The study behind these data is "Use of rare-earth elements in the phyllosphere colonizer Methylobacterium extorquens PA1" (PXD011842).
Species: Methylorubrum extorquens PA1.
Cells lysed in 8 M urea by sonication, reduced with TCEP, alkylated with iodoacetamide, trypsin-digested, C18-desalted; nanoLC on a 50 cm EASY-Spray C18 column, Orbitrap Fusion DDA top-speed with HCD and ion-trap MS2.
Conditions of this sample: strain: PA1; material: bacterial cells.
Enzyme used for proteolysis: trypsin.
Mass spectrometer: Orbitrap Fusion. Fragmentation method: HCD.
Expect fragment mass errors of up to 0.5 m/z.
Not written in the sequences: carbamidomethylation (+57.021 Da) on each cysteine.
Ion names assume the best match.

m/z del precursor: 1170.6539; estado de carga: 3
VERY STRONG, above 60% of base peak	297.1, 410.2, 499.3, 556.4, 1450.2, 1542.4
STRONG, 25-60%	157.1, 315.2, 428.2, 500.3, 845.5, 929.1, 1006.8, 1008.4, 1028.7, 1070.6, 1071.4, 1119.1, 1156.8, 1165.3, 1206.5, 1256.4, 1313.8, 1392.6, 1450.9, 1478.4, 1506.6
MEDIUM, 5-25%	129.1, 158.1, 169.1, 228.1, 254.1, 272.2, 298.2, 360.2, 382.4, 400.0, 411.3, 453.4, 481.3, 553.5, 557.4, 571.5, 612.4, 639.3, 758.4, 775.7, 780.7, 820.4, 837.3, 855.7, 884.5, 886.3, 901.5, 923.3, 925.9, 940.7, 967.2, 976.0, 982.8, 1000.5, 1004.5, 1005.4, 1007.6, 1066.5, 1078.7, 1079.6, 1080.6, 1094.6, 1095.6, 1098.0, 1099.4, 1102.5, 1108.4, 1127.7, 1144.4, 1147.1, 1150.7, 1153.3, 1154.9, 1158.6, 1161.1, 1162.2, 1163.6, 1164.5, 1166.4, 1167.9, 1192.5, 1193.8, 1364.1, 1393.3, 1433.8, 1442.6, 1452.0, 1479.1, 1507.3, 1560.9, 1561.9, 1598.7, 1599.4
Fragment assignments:
129.1 a_1 or y_1-H2O
157.1 b_1
228.1 b_2
272.2 y_3-NH3
297.1 b_3-H2O
315.2 b_3
360.2 y_4
410.2 b_4-H2O
411.3 b_4-H2O 13C
428.2 b_4
481.3 b_5-H2O
499.3 b_5
500.3 b_5 13C
556.4 y_6
557.4 y_6 13C
612.4 b_6
639.3 y_19^3+
758.4 y_8
845.5 y_9
901.5 y_18^2+
1000.5 b_10
1006.8 y_20^2+
1008.4 y_10
1070.6 y_21^2+
1079.6 y_11
1080.6 y_11 13C
1150.7 b_23-H2O^2+
1206.5 y_24^2+
1364.1 y_27^2+
1392.6 y_28^2+
1450.2 y_29^2+
1506.6 y_30^2+
1560.9 y_16
1598.7 y_32^2+
Ranking: {"[Carbamyl]-LASIALDGTDVASIKPLLKGPTLLAYSSDPVAAAK": "highly likely"}
Chemical formula: C158H265N39O50
Theoretical neutral mass: 3508.9393 Da
Error: +0.2 ppm
Intensity explained: 52%
Bond coverage: 21 of 34
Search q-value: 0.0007
Protein match: Large ribosomal subunit protein uL10 (rplJ, A9W8N6)
Protein positions: 57-91
Taxon: Methylorubrum extorquens
Order not shown by the fragments: T9-D10, A12-I14, L18-K19, G20-L24, S28-D29, P30-V31, A32-K35